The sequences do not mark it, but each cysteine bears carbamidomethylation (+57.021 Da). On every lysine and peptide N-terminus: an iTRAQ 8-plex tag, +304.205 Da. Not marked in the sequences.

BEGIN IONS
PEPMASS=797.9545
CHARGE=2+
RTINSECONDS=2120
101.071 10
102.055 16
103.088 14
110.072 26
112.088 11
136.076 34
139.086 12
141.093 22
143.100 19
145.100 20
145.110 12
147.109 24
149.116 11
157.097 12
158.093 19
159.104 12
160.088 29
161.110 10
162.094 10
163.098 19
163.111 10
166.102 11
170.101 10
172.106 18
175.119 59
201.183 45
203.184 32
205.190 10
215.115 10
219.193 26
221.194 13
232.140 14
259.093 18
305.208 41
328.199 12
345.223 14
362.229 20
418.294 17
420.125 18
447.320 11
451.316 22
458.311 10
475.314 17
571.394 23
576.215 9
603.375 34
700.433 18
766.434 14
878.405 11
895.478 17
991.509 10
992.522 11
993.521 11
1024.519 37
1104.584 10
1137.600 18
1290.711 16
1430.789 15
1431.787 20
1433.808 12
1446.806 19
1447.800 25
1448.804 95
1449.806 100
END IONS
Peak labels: 101.07 Imm-Q; 102.06 Imm-E; 112.09 Imm-R-NH3; 136.08 Imm-Y; 158.09 y1-NH3; 175.12 y1; 215.12 y2-NH3; 232.14 y2; 328.20 y3-NH3; 345.22 y3; 362.23 b1; 447.32 a2; 458.31 y4; 475.31 b2; 571.39 y5; 603.38 b3; 700.43 y6; 766.43 b4; 895.48 b5; 992.52 y8; 993.52 y8 13C; 1024.52 b6; 1137.60 b7
Proposed sequence: GLQYEEIILGR
Probability: 99%
Modifications: only the fixed ones | Elemental formula: C65[13C]7H119N18[15N]O21 | Calculated mass: 1593.9033 Da | Error: -5.6 ppm | Matched intensity: 33% | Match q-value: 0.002 | Taxon: Microcystis aeruginosa

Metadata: Taxonomy: Microcystis aeruginosa. The study asks how phosphorus limitation changes the proteome of the bloom-forming cyanobacterium Microcystis aeruginosa FACHB-905 and its microcystin production. Cultures were grown for 7 days at 5.4, 0.054 or 0 mg/L phosphorus, and biological replicates were combined in one 8-plex iTRAQ experiment. The runs are the 15 SCX fractions of that single labelled mixture. Sample conditions: strain: FACHB-905; material: cells; medium: BG-11 with varied phosphorus; time: 7 days; mixed conditions: phosphorus 5.4 mg/L (2 replicates), 0.054 mg/L (3 replicates), 0 mg/L (3 replicates); fraction: SCX fraction 9. Enzyme used for proteolysis: trypsin. The mass spectrometer used was Q Exactive HF, with HCD as the fragmentation method.